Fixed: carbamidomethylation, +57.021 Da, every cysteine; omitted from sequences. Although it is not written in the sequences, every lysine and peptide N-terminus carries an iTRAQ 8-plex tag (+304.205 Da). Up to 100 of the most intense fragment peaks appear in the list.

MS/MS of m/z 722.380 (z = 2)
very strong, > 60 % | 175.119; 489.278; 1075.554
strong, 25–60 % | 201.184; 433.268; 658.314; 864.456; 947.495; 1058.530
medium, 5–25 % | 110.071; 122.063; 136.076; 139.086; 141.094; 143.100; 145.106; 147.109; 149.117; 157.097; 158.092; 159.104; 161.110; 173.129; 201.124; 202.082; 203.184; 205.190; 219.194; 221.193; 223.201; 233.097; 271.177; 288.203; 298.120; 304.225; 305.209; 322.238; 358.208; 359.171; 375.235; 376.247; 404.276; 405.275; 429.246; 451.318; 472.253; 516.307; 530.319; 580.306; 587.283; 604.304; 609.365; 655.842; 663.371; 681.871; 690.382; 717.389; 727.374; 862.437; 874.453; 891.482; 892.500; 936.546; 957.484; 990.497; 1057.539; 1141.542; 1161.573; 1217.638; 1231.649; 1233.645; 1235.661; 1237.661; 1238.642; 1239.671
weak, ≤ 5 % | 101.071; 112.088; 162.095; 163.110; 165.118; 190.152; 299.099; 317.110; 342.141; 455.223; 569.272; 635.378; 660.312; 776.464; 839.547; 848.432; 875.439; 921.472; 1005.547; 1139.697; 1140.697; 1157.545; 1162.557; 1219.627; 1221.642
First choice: QM[+15.9949]FLDNSLR
Match confidence: 99%
Calculated mass: 1442.7495 Da | Bond coverage: 8 of 8 | From protein: Uncharacterized protein (PHATRDRAFT_54686, B7G2A6) | Residues whose order the peaks leave open: none
Assigned peaks: y1 = 175.119, y2 = 288.203, y3 = 375.235, y4 = 489.278, y5 = 604.304, y6 = 717.389, y7 = 864.456, b1 = 433.268, b2 = 580.306, b3 = 727.374, y1-NH3 = 158.092, y2-NH3 = 271.177, y3-NH3 = 358.208, y4-NH3 = 472.253, y5-NH3 = 587.283, y8-CH4SO = 947.495, b2-CH4SO = 516.307, b4-CH4SO = 776.464, b5-CH4SO = 891.482, a1 = 405.275, precursor-CH4SO++ = 690.382, internal DNS-H2O = 299.099, internal DNS = 317.110, immonium Q = 101.071, immonium R-NH3 = 112.088

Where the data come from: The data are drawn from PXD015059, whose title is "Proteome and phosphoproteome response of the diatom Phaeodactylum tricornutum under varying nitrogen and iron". Sample origin: Phaeodactylum tricornutum. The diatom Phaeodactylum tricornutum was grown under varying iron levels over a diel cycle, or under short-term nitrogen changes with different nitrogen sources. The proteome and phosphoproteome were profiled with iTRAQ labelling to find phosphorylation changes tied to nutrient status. Recorded for this sample: material: cells. Protease used: trypsin. Recorded on LTQ Orbitrap Velos.